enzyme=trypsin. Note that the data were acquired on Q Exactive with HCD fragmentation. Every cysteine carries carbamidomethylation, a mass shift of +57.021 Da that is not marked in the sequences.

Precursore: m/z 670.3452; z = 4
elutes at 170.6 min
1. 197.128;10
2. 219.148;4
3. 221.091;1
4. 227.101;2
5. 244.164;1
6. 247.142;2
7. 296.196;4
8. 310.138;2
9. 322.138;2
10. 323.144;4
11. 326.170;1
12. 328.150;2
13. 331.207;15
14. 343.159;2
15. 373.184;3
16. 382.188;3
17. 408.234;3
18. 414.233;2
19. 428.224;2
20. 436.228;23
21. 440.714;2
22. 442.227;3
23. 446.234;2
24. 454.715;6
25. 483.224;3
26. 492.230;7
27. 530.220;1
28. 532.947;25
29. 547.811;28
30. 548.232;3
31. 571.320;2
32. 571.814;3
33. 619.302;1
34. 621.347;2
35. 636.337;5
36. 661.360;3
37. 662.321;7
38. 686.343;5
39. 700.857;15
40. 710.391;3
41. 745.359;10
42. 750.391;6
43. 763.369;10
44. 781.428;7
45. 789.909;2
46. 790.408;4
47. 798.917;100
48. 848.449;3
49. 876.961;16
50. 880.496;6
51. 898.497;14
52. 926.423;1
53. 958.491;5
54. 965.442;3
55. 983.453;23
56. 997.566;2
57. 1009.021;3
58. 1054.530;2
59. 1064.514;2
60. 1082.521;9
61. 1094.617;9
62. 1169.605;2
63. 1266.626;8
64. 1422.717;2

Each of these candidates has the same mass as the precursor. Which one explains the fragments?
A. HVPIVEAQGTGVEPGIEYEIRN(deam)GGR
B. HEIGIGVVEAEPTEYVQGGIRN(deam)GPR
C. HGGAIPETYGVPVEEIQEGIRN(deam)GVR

Answer: C (HGGAIPETYGVPVEEIQEGIRN(deam)GVR). A count of matched b and y ions gives 0 for A, 1 for B and 21 for C.

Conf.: almost certain, 98%
Assigned peaks:
197.128: int(VP)
221.091: int(YG)
227.101: int(PE)
296.196: int(VPV)
310.138: int(PET-H2O)
322.138: int(TYG)
323.144: b4
326.170: int(PVE)
328.150: int(PET)
331.207: y3
373.184: b8-H2O++
382.188: b8++
408.234: a5
428.224: y4-H2O
436.228: b5
446.234: y4
454.715: b9-H2O++
483.224: b10-H2O++
492.230: b10++
532.947: y14+++
548.232: int(PETYG)
571.814: y10++
636.337: y11++
662.321: b7
700.857: y12++
745.359: b8-H2O
750.391: y13++
763.369: b8
789.909: y14-H2O++
790.408: y14-NH3++
798.917: y14++
848.449: y15++
876.961: y16++
926.423: b9
958.491: y17++
965.442: b10-H2O
983.453: b10
1009.021: y18++
1054.530: a11
1064.514: b11-H2O
1082.521: b11
1169.605: y21-H2O++